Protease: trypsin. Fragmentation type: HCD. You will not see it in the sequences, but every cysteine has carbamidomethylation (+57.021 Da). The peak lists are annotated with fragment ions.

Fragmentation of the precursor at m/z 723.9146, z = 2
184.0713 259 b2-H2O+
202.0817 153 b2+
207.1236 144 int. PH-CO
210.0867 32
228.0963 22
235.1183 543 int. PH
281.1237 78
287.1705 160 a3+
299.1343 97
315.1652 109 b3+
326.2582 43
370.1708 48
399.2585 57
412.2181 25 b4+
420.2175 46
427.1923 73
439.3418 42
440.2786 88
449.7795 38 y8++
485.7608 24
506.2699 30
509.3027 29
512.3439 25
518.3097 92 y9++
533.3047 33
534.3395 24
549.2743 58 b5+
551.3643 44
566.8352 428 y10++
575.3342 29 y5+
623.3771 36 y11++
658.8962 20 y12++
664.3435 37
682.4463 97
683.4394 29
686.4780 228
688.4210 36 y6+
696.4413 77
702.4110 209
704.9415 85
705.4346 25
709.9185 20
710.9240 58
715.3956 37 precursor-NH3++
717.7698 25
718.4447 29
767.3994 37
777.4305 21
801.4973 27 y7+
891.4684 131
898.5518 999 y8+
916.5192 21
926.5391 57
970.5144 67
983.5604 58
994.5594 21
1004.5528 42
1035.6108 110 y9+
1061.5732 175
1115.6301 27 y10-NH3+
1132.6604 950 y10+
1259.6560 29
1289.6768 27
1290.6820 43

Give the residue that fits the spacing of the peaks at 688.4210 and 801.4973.
They sit 113.0763 apart, and that matches leucine or isoleucine (L/I) (residue mass 113.0841).

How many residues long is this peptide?
Peptide length = 13 residues.

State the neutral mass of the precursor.
1445.815 Da, which is the difference m/z − 1.00728 multiplied by 2.

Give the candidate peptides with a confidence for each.
  (+43.01)-SAIPHPLIMGVIR (0.99)

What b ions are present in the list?
b2, b3, b4 and b5.

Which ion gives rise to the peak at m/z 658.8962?
It is y12++ at m/z 658.8962: the last 12 residues (AIPHPLIMGVIR), charge 2+.

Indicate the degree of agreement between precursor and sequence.
m/z calculated: 723.9161. Resulting error: -2.1 ppm.